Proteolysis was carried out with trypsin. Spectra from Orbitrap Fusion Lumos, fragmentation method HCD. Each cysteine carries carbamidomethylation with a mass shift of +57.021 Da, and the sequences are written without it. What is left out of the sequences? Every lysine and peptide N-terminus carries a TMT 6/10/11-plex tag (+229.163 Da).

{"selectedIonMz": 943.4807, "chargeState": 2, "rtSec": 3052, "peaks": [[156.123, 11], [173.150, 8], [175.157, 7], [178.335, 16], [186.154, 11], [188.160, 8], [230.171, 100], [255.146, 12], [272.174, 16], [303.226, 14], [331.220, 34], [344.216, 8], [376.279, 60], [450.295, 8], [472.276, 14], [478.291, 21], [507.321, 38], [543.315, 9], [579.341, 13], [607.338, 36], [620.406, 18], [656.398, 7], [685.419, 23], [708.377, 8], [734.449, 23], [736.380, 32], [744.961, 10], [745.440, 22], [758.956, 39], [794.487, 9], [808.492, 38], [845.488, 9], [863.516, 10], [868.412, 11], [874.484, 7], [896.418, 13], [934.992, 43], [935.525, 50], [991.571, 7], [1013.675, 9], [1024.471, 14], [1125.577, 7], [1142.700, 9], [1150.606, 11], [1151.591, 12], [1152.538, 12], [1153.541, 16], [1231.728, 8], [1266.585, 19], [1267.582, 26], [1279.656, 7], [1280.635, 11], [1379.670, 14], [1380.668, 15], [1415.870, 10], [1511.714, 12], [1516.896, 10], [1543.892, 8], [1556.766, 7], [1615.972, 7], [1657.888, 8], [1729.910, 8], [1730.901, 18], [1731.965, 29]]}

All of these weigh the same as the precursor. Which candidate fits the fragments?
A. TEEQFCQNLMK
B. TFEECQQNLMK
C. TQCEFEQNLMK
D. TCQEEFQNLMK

Option B. Count of matched b and y ions: 9 for A, 15 for B, 9 for C and 9 for D.

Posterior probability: 99%
Ions assigned: {"230.171": "whole tag", "376.279": "y(1)", "934.992": "prec-NH3²⁺", "507.321": "y(2)", "607.338": "b(3)", "331.220": "b(1)", "736.380": "b(4)", "1267.582": "b(8) isotope", "734.449": "y(4)", "478.291": "b(2)", "1266.585": "b(8)", "620.406": "y(3)", "1153.541": "b(7) isotope", "1380.668": "b(9) isotope", "303.226": "a(1)", "1379.670": "b(9)", "1024.471": "b(6)", "896.418": "b(5)", "579.341": "a(3)", "1152.538": "b(7)", "868.412": "a(5)", "1150.606": "y(7)", "845.488": "y(5)-NH3", "450.295": "a(2)", "1279.656": "y(8)"}